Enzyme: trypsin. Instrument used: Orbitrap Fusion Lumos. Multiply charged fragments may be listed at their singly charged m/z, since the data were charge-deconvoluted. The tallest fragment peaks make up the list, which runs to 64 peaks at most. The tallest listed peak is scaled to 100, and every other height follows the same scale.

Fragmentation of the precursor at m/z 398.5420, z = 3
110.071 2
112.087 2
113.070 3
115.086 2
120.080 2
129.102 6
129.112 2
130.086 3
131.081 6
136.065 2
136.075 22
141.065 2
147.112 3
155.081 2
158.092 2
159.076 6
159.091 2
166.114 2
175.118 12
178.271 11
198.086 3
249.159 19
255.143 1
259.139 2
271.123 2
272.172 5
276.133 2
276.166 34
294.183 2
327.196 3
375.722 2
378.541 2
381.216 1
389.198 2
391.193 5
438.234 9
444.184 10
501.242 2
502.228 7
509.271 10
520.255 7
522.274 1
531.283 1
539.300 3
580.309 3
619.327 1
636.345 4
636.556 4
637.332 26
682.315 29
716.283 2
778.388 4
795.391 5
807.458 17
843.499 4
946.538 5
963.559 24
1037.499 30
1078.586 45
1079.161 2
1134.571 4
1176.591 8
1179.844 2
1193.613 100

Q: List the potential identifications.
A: DDRGPPQRPR
Estimated confidence: near certain
Alternatives: none

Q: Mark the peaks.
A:
  175.118 y1
  272.172 y2
  327.196 y5²⁺
  375.722 y6²⁺
  807.458 y7
  963.559 y8
  1078.586 y9
  444.184 b4
  271.123 b5²⁺
  158.092 y1-NH3
  255.143 y2-NH3
  539.300 y4-NH3
  946.538 y8-NH3
  531.283 y9-NH3²⁺
  1193.613 parent
  112.087 imm R-NH3

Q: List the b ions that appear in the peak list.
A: b4 and b5.

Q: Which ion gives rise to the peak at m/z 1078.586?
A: m/z 1078.586, ion y9, the last 9 residues (DRGPPQRPR), charge 1+.

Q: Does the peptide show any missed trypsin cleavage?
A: 1, located after R3.

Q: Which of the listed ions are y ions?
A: y1, y2, y5, y6, y7, y8 and y9.